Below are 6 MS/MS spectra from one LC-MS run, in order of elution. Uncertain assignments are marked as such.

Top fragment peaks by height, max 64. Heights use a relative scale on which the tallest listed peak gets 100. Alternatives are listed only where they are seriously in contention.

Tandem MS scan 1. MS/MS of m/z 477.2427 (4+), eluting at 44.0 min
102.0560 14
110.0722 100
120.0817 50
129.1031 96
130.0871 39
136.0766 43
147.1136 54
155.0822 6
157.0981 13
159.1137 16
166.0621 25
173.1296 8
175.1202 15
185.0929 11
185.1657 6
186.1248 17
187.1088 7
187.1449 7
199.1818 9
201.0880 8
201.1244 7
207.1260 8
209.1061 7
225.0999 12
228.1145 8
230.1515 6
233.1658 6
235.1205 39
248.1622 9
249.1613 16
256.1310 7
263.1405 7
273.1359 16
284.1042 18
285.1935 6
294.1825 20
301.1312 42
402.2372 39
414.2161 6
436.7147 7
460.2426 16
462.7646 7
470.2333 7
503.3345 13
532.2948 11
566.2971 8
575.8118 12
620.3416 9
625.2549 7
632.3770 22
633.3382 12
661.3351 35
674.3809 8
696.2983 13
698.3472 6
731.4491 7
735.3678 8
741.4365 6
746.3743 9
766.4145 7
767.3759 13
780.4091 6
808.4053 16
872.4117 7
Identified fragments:
- y1, 147.1136
- y2, 248.1622
- y4, 402.2372
- y6, 620.3416
- y7, 735.3678
- y8++, 436.7147
- y14++, 746.3743
- b3, 414.2161
- b8++, 460.2426
- y1-H2O, 129.1031
- y1-NH3, 130.0871
- y2-H2O, 230.1515
- a2, 249.1613
- internal-PGT, 256.1310
- imm. H, 110.0722
- imm. F, 120.0817
- imm. Y, 136.0766
Putative peptide: IYHPHASINHDAFPGTK picked at isotope +1 (98%)
Explained intensity: 47%
Precursor neutral mass: 1904.942 Da (M+1 peak)

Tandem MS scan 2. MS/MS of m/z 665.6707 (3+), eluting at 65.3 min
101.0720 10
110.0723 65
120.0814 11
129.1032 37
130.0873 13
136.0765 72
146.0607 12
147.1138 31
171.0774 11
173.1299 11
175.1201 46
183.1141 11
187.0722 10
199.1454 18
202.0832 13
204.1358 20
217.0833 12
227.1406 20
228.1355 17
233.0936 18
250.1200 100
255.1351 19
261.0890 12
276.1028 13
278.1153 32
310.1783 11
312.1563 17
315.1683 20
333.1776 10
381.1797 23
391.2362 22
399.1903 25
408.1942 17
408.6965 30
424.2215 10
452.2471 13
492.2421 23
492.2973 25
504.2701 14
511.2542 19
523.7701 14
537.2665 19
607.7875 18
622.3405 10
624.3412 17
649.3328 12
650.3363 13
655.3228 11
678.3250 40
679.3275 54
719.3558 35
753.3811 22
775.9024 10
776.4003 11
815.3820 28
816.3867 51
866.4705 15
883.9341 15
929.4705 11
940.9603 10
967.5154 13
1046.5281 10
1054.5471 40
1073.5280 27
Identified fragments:
- y1, 147.1138
- y2, 204.1358
- y3, 333.1776
- y12++, 719.3558
- y13++, 775.9024
- y15++, 883.9341
- y16++, 940.9603
- b2, 228.1355
- b3, 315.1683
- y1-H2O, 129.1032
- y1-NH3, 130.0873
- imm. H, 110.0723
- y13++ isotope, 776.4003
Putative peptide: INSELPEHLREEVDEGK picked at isotope +1 (99%)
Explained intensity: 21%
Precursor neutral mass: 1993.990 Da (M+1 peak)

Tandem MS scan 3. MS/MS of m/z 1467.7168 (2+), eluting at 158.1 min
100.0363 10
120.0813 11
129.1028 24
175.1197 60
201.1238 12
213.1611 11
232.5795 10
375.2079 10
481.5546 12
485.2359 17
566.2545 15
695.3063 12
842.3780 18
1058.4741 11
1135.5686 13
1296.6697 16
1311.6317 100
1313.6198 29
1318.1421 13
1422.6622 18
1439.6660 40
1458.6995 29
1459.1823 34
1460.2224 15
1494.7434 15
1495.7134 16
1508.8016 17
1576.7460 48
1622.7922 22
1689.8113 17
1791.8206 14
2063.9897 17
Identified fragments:
- y1, 175.1197
- y4, 566.2545
- y5, 695.3063
- y6, 842.3780
- y11, 1311.6317
- y12, 1439.6660
- y13, 1576.7460
- y14, 1689.8113
- y17, 2063.9897
- b5, 485.2359
- b14, 1494.7434
- b15, 1622.7922
- y12-NH3, 1422.6622
- b24-H2O++, 1313.6198
- a2, 201.1238
- parent-NH3++, 1458.6995
- imm. F, 120.0813
Putative peptide: DLANAGQSILC[Carbamidomethyl]TIHQPSATLFEEFDR picked at isotope +1 (90%)
Explained intensity: 68%
Precursor neutral mass: 2933.419 Da (M+1 peak)

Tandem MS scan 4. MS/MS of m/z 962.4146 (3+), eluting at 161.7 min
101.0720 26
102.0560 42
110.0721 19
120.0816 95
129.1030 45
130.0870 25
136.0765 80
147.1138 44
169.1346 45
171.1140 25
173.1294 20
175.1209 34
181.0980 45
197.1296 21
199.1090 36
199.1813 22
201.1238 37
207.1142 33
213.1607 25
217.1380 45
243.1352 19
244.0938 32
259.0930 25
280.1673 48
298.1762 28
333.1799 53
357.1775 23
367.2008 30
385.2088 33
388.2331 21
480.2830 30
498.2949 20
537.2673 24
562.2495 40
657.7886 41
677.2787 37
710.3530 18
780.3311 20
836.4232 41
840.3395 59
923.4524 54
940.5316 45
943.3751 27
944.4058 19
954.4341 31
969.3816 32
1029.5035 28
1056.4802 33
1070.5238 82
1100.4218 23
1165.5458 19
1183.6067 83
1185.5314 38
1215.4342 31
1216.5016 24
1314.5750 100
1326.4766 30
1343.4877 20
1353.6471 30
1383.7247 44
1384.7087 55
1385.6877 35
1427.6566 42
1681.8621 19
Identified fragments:
- y1, 147.1138
- y3, 333.1799
- y5, 562.2495
- y6, 677.2787
- y7, 840.3395
- y8, 969.3816
- y9, 1100.4218
- y10, 1215.4342
- b7, 780.3311
- b8, 943.3751
- b9, 1056.4802
- b10, 1185.5314
- b11, 1314.5750
- b11++, 657.7886
- b12, 1427.6566
- y1-H2O, 129.1030
- y1-NH3, 130.0870
- y11-H2O, 1326.4766
- imm. Q, 101.0720
- imm. E, 102.0560
- imm. H, 110.0721
- imm. Y, 136.0765
Putative peptide: ANDQVHDYLEEIIQ[Deamidated]DMEYDNDGEK picked at isotope +1 (50%); else ANDQVHDYLEEIIQDMEYDNDGEK picked at isotope +2 (40%)
Either deamidation, or the instrument picked a heavier isotope.
Precursor neutral mass: 2884.222 Da (M+1 peak)

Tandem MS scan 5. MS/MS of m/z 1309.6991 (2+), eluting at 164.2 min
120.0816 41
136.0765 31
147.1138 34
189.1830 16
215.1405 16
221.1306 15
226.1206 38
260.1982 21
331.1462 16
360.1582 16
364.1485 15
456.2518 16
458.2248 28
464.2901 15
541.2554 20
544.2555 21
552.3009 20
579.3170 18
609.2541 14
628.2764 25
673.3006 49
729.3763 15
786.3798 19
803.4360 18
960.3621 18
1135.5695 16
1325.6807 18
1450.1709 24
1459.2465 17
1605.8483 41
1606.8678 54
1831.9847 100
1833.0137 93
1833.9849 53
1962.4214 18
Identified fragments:
- y1, 147.1138
- y2, 260.1982
- y4, 464.2901
- y5, 579.3170
- y14, 1606.8678
- y16, 1831.9847
- b3, 331.1462
- b5, 544.2555
- b6, 673.3006
- b7, 786.3798
- internal-TL, 215.1405
- internal-PQ, 226.1206
- imm. F, 120.0816
- imm. Y, 136.0765
Putative peptide: LGC[Carbamidomethyl]NVEIPQPTLINNYLVDGFIK picked at isotope +1 (90%)
Explained intensity: 48%
Precursor neutral mass: 2617.384 Da (M+1 peak)

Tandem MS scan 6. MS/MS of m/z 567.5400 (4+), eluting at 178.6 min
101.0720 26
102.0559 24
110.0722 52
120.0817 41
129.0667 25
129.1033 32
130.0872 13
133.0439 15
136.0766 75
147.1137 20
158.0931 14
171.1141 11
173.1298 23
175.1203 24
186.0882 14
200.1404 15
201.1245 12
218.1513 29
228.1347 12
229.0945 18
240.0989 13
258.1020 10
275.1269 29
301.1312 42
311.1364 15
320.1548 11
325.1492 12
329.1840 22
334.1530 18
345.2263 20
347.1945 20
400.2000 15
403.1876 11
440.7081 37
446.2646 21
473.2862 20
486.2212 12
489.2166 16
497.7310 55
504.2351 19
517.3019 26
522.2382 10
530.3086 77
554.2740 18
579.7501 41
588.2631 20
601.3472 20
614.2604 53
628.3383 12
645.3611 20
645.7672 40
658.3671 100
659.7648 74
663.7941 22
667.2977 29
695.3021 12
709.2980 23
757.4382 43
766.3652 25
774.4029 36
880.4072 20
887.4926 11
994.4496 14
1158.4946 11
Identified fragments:
- y1, 147.1137
- y2, 218.1513
- y3, 347.1945
- y4, 446.2646
- y5, 517.3019
- y6, 645.3611
- y7, 774.4029
- y8, 887.4926
- b2, 275.1269
- b3, 403.1876
- b4, 504.2351
- b5, 667.2977
- b5++, 334.1530
- b6, 766.3652
- b7, 880.4072
- b7++, 440.7081
- b8, 994.4496
- b8++, 497.7310
- b9++, 554.2740
- y1-H2O, 129.1033
- y1-NH3, 130.0872
- y2-H2O, 200.1404
- y2-NH3, 201.1245
- y3-H2O, 329.1840
- y6-NH3, 628.3383
- b4-H2O, 486.2212
- b5-H2O++, 325.1492
- b8-NH3++, 489.2166
- internal-NA-CO, 158.0931
- internal-AV, 171.1141
- internal-NA, 186.0882
- internal-NL, 228.1347
- internal-NN, 229.0945
- imm. Q, 101.0720
- imm. E, 102.0559
- imm. H, 110.0722
- imm. Y, 136.0766
Putative peptide: HHQTYVNNLNASIEQAVEAK picked at isotope +1 (98%)
Explained intensity: 51%
Precursor neutral mass: 2266.131 Da (M+1 peak)

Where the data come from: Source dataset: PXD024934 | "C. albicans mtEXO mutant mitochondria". Derived from Candida albicans. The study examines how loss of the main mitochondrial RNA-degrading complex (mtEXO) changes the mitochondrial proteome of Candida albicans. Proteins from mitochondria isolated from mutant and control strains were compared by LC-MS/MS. Digestion protease: trypsin. Instrument and fragmentation method: LTQ Orbitrap Elite, HCD.